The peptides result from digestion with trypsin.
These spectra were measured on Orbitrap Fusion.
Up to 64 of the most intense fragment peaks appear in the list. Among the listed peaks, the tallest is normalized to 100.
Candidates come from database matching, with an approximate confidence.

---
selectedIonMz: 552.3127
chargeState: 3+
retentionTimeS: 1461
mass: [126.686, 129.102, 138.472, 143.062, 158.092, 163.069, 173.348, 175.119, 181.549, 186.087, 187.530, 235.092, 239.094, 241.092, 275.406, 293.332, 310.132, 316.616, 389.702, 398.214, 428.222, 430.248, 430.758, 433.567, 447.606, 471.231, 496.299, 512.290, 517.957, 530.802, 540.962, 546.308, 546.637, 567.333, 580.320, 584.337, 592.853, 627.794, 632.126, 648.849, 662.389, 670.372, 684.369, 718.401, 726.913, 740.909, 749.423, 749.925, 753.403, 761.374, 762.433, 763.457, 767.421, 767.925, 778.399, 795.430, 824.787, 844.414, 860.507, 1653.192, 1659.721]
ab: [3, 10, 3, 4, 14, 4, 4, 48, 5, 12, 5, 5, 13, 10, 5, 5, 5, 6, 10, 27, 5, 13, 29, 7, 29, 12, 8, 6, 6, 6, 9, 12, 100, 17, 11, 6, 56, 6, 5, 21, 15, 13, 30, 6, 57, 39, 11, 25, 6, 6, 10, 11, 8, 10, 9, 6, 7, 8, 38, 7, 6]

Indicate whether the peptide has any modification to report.
No, nothing to report.

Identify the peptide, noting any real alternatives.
{"NAERPARPPVAHALR": 0.99}

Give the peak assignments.
158.09 (a(2)), 175.12 (y(1)), 186.09 (b(2)), 389.70 (b(7)-NH3++), 398.21 (b(7)++), 430.76 (y(8)++), 447.61 (y(12)+++), 471.23 (b(4)), 496.30 (y(4)), 546.31 (parent-H2O+++), 546.64 (parent-NH3+++), 567.33 (y(5)), 580.32 (b(11)++), 584.34 (y(11)-NH3++), 592.85 (y(11)++), 648.85 (b(12)++), 662.39 (y(12)-NH3++), 684.37 (b(13)++), 726.91 (y(13)-NH3++), 740.91 (b(14)++), 762.43 (y(14)-NH3++), 763.46 (y(7)), 778.40 (b(7)-NH3), 860.51 (y(8))